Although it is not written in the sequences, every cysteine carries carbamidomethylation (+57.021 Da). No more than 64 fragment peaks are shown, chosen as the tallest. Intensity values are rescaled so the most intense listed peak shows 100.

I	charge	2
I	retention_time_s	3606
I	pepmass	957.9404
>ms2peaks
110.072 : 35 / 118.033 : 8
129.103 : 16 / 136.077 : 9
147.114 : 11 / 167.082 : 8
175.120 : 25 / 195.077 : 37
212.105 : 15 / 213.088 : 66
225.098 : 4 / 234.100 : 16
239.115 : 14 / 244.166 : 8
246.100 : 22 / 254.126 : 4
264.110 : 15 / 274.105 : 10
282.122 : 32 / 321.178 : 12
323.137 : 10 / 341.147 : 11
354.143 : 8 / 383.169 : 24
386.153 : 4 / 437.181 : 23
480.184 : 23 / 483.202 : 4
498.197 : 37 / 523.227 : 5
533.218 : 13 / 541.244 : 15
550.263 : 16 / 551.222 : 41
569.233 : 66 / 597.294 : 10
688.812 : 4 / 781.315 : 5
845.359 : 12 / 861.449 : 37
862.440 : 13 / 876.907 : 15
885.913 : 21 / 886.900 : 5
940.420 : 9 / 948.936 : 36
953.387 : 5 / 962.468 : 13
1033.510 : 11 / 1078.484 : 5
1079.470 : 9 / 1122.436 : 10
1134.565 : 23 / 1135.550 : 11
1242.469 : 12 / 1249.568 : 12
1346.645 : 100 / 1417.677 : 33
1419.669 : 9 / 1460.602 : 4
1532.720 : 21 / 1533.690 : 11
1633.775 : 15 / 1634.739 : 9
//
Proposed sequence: GSHTDAPDTATGNCLLQ(deam)R
Match probability: 0.80
Also possible: GSHTDAPDTATGN(deam)CLLQR (confidence 0.20)
The site of the modification is ambiguous.
Ion assignments, assuming the first: [(110.07, "immonium H"), (175.12, "y1"), (213.09, "internal-PD"), (225.10, "internal-SH"), (239.12, "internal-HT"), (254.13, "a3"), (264.11, "b3-H2O"), (282.12, "b3"), (354.14, "internal-HTD"), (383.17, "b4"), (480.18, "b5-H2O"), (498.20, "b5"), (551.22, "b6-H2O"), (569.23, "b6"), (781.32, "b8"), (876.91, "y16-H2O^2+"), (885.91, "y16^2+"), (948.94, "parent-H2O^2+"), (953.39, "b10"), (962.47, "y8"), (1033.51, "y9"), (1134.57, "y10"), (1346.65, "y12"), (1417.68, "y13"), (1532.72, "y14"), (1633.78, "y15")]

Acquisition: Sample origin: Homo sapiens. Conditions of this sample: method: Q Exactive, LC-MS/MS. Peptides were produced with trypsin as the protease. Ions fragmented via HCD.